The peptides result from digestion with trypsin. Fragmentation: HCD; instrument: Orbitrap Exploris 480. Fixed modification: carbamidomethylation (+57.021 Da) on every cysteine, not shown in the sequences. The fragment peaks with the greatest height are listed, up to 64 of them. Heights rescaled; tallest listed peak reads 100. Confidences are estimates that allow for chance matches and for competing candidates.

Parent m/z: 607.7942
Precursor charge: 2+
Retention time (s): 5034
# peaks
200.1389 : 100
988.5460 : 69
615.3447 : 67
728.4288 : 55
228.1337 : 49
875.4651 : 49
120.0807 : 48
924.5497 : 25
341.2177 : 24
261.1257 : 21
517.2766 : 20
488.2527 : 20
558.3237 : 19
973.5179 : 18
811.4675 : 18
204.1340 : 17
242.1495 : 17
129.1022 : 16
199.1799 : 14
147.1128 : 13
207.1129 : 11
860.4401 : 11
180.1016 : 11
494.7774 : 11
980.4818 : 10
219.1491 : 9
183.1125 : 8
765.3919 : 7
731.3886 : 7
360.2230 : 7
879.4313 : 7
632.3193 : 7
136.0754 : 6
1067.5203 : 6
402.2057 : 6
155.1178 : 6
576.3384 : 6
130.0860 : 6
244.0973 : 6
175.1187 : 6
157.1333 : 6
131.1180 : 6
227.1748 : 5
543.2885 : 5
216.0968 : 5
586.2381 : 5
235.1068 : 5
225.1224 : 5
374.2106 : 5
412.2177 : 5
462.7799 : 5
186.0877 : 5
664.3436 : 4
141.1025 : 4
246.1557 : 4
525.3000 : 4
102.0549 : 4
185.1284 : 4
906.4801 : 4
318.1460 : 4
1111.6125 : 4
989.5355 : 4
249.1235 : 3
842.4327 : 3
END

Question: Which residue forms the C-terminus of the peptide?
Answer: Lysine [K].

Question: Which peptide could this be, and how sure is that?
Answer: FSTNTFPSWK - high, 99%

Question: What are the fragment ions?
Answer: {"147.1128": "y1", "517.2766": "y4", "664.3436": "y5", "765.3919": "y6", "879.4313": "y7", "980.4818": "y8", "1067.5203": "y9", "235.1068": "b2", "129.1022": "y1-H2O", "130.0860": "y1-NH3", "318.1460": "b3-H2O", "207.1129": "a2", "120.0807": "immonium F"}
Probable second peptide in the scan: NILM(ox)IGPTGVGK/2 at m/z 608.34, with y2 204.1340, b2 228.1337, b3 341.2177, y4 360.2230, b4 488.2527, y6 558.3237, y7 615.3447, y8 728.4288, y9 875.4651, y10 988.5460